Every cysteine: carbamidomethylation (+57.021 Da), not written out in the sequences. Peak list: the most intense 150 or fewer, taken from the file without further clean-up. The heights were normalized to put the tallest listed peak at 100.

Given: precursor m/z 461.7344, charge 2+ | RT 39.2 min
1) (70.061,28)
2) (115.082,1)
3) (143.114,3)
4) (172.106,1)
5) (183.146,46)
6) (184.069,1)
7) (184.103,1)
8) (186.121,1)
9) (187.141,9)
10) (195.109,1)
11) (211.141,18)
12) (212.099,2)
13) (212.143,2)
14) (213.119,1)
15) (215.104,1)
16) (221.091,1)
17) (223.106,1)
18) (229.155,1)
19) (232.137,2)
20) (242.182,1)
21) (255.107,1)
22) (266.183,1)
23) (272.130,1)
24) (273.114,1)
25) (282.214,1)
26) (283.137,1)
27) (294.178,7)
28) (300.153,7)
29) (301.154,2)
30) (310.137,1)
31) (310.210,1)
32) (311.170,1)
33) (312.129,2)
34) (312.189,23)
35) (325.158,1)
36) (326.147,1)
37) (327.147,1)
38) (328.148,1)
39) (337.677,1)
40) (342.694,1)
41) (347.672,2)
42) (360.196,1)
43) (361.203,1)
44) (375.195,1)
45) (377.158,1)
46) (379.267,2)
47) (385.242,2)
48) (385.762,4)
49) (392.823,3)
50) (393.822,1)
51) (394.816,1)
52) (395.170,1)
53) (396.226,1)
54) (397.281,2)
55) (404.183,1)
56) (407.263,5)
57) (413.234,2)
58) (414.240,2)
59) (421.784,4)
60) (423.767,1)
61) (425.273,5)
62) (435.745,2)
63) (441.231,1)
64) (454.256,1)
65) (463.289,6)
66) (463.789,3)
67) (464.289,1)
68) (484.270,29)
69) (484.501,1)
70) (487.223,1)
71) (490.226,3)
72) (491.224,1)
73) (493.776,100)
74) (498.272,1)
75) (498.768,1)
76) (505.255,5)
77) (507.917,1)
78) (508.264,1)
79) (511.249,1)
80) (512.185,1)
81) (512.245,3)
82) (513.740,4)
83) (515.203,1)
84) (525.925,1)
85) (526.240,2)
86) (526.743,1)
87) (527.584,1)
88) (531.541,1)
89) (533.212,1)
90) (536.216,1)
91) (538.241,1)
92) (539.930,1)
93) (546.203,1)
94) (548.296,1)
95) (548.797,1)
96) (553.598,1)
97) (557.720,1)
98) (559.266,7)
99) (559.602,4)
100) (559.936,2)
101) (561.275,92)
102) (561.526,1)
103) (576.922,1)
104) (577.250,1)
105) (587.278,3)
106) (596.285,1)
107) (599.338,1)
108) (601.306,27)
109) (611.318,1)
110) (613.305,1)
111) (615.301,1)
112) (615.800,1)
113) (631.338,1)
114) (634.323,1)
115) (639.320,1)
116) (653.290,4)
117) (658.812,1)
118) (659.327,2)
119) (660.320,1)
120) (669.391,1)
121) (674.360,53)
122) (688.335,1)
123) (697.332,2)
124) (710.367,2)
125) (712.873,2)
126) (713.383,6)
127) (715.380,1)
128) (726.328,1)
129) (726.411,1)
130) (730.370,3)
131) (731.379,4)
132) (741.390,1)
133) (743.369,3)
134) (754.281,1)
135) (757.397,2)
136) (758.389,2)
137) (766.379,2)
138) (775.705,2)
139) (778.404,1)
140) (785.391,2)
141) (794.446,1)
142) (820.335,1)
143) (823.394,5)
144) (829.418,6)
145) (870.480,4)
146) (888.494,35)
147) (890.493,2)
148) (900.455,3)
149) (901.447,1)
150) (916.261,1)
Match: VGLYGEER (confidence 0.90)
Monoisotopic mass: 921.4556 Da; Share of listed intensity explained: 6%; Cleavages seen: 4 of 7; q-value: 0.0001; Precursor neutral mass: 921.454 Da; Order not shown by the fragments: G5-R8
Annotated peaks: 242.18 [a3+], 490.23 [y4+], 601.31 [b6-H2O+], 653.29 [y5+], 766.38 [y6+], 823.39 [y7+]

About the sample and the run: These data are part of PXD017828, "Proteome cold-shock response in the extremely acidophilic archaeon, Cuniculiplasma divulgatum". Sample species: Cuniculiplasma divulgatum. Sample details: strain: S5 (JCM 30642T); material: cells; medium: modified DSMZ medium 88. Proteolytic enzyme: trypsin.